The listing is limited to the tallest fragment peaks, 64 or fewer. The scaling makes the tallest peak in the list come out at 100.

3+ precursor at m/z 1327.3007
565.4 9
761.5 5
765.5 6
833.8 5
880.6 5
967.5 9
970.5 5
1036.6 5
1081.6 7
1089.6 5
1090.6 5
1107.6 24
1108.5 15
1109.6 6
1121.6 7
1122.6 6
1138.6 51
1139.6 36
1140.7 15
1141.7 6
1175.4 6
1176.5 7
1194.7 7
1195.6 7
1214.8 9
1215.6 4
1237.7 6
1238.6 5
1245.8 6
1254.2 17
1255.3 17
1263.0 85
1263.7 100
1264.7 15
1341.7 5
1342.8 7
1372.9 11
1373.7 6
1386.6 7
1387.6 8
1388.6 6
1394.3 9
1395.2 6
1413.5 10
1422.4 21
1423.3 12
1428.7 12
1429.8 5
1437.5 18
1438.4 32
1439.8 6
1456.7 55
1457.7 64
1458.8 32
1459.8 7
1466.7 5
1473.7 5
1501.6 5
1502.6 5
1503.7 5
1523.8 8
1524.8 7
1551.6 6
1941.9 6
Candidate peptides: {"(tmtpro)-LDLDSSTASFDPPSDMDSEAEDLVGNSDSLNK(tmtpro)": "90%"}
Modifications: a TMTpro tag on the N-terminus and a TMTpro tag on K32; Theoretical neutral mass: 3978.8661 Da; Mass error: +3.6 ppm; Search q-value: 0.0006; Protein match: Golgin subfamily A member 4 (GOLGA4, Q13439); Residues: 105-136; Residues the ladder does not order: L1-D4, S5-T7, P12-L23, S29-L30, N31-K32
What each peak is:
m/z 565.4: y2
m/z 765.5: y4
m/z 880.6: y5
m/z 967.5: y6
m/z 1081.6: y7
m/z 1138.6: y8
m/z 1237.7: y9
m/z 1263.0: y21++
m/z 1437.5: y24++
m/z 761.5: b4
m/z 1036.6: b7
m/z 1107.6: b8
m/z 1194.7: b9
m/z 1341.7: b10
m/z 1456.7: b11
m/z 1121.6: y8-NH3
m/z 1089.6: b8-H2O
m/z 1176.5: b9-H2O
m/z 1428.7: a11 or y24-NH3++
m/z 1108.5: b8 13C
m/z 1122.6: y8-NH3 13C
m/z 1139.6: y8 13C
m/z 1195.6: b9 13C
m/z 1238.6: y9 13C

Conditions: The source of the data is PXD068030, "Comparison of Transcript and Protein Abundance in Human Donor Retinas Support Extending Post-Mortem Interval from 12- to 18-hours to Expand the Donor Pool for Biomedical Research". Sample organism: Homo sapiens. Sample conditions: material: retina (macular punch inferior to fovea); mixed in multiplex: post-mortem interval 12 h and 18 h, 7 donors; fraction: high pH fraction 20% acetonitrile. Digested with trypsin. These are CID spectra acquired on Orbitrap Eclipse. Fragment tolerance: 0.5 m/z.